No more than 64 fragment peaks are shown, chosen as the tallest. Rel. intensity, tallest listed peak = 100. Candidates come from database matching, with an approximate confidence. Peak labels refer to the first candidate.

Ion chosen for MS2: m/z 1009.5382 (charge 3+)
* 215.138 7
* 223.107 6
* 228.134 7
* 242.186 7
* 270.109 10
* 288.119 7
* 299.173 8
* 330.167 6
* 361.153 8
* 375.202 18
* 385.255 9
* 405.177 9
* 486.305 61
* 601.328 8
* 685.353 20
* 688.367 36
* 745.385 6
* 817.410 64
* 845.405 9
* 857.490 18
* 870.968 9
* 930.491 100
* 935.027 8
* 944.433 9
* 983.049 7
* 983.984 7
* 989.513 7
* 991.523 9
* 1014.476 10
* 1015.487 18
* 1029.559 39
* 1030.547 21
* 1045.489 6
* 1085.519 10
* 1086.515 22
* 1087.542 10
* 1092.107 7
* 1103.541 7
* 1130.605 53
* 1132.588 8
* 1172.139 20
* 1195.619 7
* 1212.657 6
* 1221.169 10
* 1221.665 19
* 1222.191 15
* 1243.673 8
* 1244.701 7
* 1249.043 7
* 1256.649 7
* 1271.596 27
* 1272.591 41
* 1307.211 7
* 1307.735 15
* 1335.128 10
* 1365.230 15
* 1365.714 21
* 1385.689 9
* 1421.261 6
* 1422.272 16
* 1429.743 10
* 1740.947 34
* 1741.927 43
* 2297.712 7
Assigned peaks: 215.138 int. IT, 242.186 int. LK, 270.109 int. DTA-H2O, 288.119 int. DTA, 299.173 b3, 330.167 int. LDT, 361.153 int. C(+57.02)SI, 385.255 y3, 486.305 y4, 601.328 y5, 685.353 b7, 688.367 y6, 817.410 y7, 870.968 y16(2+), 930.491 y8, 935.027 y17(2+), 983.049 y18-NH3(2+), 1029.559 y9, 1045.489 b10, 1130.605 y10, 1212.657 y22-NH3(2+), 1221.169 y22(2+), 1221.665 y22(2+) M+1, 1243.673 y11, 1307.211 y24(2+), 1365.714 b13-H2O, 1421.261 y26(2+), 1429.743 y13, 1740.947 y16
Ranked matches:
#1 GQLDTAVC(+57.02)SILKPITGELTVIESDTPIR 99%
Chemical formula: C131H224N34O45S | Precursor mass error: -2.6 ppm | Intensity explained: 56% | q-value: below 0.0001 | Protein match: Vacuolar protein sorting-associated protein 26C (NEMVEDRAFT_v1g167750, A7S8I4) | Observed mass: 3025.593 Da | Order taken from the database: G1-Q2, T5-A6, C8-I10, P13-T15, G16-E17, P26-R28
Apparently also in the isolation window: NIFEQIWAAEDYEIFK, 2+, precursor 1008.48. Ions: 228.134 b2, 375.202 b3, 745.385 b6, 1014.476 y8, 1085.519 y9, 1271.596 y10

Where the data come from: The sample was obtained from Nematostella vectensis. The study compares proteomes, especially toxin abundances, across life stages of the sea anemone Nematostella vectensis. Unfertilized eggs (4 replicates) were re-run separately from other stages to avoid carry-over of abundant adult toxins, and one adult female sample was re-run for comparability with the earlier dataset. Proteolysis: trypsin. The mass spectrometer used was Q Exactive, with HCD as the fragmentation method.